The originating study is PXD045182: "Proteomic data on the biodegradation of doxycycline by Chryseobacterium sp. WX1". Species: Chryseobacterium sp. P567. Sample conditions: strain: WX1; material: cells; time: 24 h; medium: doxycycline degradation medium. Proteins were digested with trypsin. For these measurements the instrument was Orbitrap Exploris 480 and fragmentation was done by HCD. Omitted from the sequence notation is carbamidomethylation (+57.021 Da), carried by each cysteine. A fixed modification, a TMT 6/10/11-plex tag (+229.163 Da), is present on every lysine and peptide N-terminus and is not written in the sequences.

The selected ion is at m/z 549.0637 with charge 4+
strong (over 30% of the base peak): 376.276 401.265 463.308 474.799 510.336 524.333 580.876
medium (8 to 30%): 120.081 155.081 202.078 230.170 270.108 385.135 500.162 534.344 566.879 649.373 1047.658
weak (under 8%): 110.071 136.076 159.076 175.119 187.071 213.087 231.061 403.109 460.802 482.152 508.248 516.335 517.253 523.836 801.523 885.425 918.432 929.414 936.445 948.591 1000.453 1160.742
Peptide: KVDFVIPGN(deam)DDASK - 0.95
Chemical formula: C90[13C]12H164N19[15N]3O30
Monoisotopic mass: 2192.2297 Da
Error: -1.8 ppm
Bond coverage: 9 of 13
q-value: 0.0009
Stretches of unproven order: K1-D3, G8-D10
Identified fragments: {"524.33": "b5++", "463.31": "y2", "401.27": "b3++", "580.88": "b6++", "474.80": "b4++", "376.28": "y1", "500.16": "PGN(deam)DD internal", "534.34": "y3", "385.14": "PGN(deam)D internal", "230.17": "cleaved tag", "1047.66": "b5", "270.11": "PGN(deam) internal", "120.08": "imm. F", "649.37": "y4", "155.08": "PG internal", "948.59": "b4", "159.08": "AS internal", "1160.74": "b6", "517.25": "y8++", "231.06": "N(deam)D internal", "801.52": "b3", "936.45": "y7", "508.25": "y8-H2O++", "516.34": "y3-H2O", "918.43": "y7-H2O", "187.07": "DA internal", "403.11": "GN(deam)DD internal"}